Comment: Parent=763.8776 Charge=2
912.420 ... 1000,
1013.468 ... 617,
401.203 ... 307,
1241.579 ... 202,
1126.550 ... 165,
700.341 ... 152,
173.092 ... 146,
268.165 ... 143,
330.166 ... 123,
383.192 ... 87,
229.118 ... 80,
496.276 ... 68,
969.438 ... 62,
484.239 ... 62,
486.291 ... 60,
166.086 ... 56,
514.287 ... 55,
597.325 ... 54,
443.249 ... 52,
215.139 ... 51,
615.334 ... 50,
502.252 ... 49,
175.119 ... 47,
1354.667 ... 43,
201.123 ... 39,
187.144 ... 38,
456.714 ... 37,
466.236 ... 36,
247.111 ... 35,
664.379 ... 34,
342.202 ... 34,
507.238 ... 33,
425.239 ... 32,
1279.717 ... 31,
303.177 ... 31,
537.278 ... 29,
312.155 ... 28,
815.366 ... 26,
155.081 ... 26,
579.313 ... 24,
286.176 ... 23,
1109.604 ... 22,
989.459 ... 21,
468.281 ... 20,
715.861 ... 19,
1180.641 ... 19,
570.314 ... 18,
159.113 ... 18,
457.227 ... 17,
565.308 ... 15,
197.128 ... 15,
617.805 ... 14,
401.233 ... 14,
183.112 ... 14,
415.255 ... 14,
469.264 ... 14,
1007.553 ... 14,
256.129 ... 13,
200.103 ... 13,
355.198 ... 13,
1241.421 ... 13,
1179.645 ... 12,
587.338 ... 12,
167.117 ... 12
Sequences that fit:
1. ATLDITPDYAYGAR 99%
Mods: none; Molecular formula: C68H103N17O23; Mass error: -0.4 ppm; Intensity explained: 85%; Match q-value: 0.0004
Ion assignments:
m/z 155.08: b2-H2O
m/z 173.09: b2
m/z 175.12: y1
m/z 187.14: int. TL-CO
m/z 197.13: int. TL-H2O
m/z 201.12: int. LD-CO
m/z 215.14: int. TL
m/z 229.12: int. LD
m/z 268.17: b3-H2O
m/z 286.18: b3
m/z 303.18: y3
m/z 312.16: int. TLD-H2O
m/z 330.17: int. TLD
m/z 342.20: int. LDI
m/z 383.19: b4-H2O
m/z 401.20: b4
m/z 443.25: int. TLDI
m/z 456.71: y8 2+
m/z 466.24: y4
m/z 486.29: a5
m/z 496.28: b5-H2O
m/z 507.24: y9 2+
m/z 514.29: b5
m/z 537.28: y5
m/z 587.34: a6
m/z 597.33: b6-H2O
m/z 615.33: b6
m/z 700.34: y6
m/z 815.37: y7
m/z 912.42: y8
m/z 1013.47: y9
m/z 1126.55: y10
m/z 1241.58: y11
m/z 1354.67: y12

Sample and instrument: Experimental condition: organism: Botrytis cinerea; strain: B05.10; material: mycelium; genotype: wild type; medium: YEPD; extract: anti-lactyllysine enriched tryptic peptides. Proteolytic enzyme: trypsin. Tandem mass spectra were obtained on Q Exactive HF by means of HCD fragmentation.